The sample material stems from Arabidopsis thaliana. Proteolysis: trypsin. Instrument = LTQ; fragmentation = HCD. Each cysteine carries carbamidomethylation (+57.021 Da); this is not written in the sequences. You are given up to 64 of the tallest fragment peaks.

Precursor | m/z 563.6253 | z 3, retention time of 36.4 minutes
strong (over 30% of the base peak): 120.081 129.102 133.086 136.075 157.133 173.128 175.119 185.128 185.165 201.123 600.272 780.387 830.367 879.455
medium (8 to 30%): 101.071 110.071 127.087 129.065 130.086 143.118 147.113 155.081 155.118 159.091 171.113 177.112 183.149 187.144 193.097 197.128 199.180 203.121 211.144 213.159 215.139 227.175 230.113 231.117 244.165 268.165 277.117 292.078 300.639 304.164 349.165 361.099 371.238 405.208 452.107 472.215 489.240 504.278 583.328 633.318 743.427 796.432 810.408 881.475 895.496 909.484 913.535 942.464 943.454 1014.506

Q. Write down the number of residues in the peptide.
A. 14 residues in total.

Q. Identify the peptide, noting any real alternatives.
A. REDAQPLVFEVTER (near certain)

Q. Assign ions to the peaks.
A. 600.272 (b5); 120.081 (immonium F); 780.387 (y6); 879.455 (y7); 175.119 (y1); 504.278 (y4); 810.408 (b7); 633.318 (y5); 300.639 (b5++); 349.165 (b6++); 304.164 (y2); 472.215 (b4); 405.208 (y3); 909.484 (b8); 101.071 (immonium Q)

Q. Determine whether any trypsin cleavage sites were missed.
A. 1; cleavage was missed after R1.

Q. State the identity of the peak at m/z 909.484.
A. m/z 909.484 is b8: the first 8 residues (REDAQPLV), charge 1+.

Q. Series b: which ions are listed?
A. b4, b5, b6, b7 and b8.

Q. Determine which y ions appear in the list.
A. y1, y2, y3, y4, y5, y6 and y7.